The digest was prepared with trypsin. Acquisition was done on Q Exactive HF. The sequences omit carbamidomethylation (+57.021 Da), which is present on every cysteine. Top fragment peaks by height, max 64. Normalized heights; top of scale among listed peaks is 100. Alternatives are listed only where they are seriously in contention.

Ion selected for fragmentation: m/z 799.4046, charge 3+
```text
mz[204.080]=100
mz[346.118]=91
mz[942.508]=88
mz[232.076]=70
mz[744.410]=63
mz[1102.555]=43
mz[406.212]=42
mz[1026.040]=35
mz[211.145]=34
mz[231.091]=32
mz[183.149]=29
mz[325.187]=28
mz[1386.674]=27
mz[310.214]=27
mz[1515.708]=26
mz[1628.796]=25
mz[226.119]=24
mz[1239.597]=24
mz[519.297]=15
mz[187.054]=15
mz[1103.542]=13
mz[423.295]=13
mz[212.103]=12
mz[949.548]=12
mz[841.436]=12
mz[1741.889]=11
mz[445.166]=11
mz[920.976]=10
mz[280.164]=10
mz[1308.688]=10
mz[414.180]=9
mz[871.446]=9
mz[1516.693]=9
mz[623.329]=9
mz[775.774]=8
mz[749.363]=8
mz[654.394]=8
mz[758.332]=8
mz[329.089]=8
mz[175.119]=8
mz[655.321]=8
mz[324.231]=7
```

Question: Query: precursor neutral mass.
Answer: Result 2395.192 Da; calc: (m/z − 1.00728) × 3.

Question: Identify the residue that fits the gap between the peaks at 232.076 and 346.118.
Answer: It works out to 114.042, which fits asparagine (N) (residue mass 114.043).

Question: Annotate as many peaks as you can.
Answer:
* 406.212 = y3
* 519.297 = y4
* 744.410 = y6
* 942.508 = y8
* 1239.597 = y10
* 1386.674 = y11
* 1515.708 = y12
* 1628.796 = y13
* 1741.889 = y14
* 871.446 = y14++
* 920.976 = y15++
* 1026.040 = y17++
* 232.076 = b2
* 346.118 = b3
* 655.321 = b6
* 749.363 = y12-H2O++
* 329.089 = b3-NH3
* 204.080 = a2
* 183.149 = internal-PL-CO
* 211.145 = internal-PL
* 212.103 = internal-NP
* 226.119 = internal-PQ
* 310.214 = internal-PLV
* 325.187 = internal-NPL
* 414.180 = internal-EFH
* 423.295 = internal-PLVL
* 445.166 = internal-FHC

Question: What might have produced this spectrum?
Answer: CANPLVLLEFHCPTPQICVK
Probability correct: 0.99

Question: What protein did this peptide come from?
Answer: Choline transporter-like protein 2 (Slc44a2, Q8BY89), residues 95 to 114.

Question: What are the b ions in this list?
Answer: b2, b3 and b6.

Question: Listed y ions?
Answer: y3, y4, y6, y8, y10, y11, y12, y13, y14, y15 and y17.